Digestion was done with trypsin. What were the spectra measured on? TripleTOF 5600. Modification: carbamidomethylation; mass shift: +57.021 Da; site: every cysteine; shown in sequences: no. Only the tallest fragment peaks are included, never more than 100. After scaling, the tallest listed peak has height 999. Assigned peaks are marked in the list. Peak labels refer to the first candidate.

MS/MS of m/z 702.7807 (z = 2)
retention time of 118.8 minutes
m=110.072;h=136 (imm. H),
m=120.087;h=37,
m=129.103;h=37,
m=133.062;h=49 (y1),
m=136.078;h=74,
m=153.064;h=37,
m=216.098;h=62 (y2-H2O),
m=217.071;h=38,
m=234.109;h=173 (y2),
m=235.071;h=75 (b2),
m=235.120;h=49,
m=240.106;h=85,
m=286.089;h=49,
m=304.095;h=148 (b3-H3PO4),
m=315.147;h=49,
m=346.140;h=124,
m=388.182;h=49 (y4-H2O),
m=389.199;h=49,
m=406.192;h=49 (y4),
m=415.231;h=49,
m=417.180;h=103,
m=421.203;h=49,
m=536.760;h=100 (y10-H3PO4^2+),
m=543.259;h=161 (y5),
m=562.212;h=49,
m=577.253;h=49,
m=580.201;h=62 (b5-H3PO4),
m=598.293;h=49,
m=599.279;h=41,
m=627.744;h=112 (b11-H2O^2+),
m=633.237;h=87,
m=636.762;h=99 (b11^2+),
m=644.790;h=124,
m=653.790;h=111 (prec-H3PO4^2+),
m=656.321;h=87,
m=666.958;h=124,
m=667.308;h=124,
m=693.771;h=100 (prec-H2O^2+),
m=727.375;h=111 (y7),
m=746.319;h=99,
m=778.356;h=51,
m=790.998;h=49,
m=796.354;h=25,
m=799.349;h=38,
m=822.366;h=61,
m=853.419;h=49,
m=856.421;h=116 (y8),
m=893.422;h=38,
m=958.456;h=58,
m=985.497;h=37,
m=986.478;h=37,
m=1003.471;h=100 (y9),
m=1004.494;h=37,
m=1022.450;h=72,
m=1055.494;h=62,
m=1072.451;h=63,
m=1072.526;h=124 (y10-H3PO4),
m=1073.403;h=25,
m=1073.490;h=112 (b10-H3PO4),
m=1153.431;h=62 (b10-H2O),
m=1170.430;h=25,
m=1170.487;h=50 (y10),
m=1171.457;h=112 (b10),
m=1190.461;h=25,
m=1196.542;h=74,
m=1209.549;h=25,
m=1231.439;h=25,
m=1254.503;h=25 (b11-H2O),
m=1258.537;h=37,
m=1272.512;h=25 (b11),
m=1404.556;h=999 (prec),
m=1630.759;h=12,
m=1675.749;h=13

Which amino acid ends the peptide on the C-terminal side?
N, that is, asparagine.

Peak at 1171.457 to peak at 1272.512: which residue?
The spacing of 101.055 matches threonine (T), whose residue mass is 101.048.

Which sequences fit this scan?
M[Oxidation]SS[Phospho]FEALHTATN, probability 98%

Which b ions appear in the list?
b2, b10 and b11.

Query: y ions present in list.
y1, y2, y4, y5, y7, y8, y9 and y10.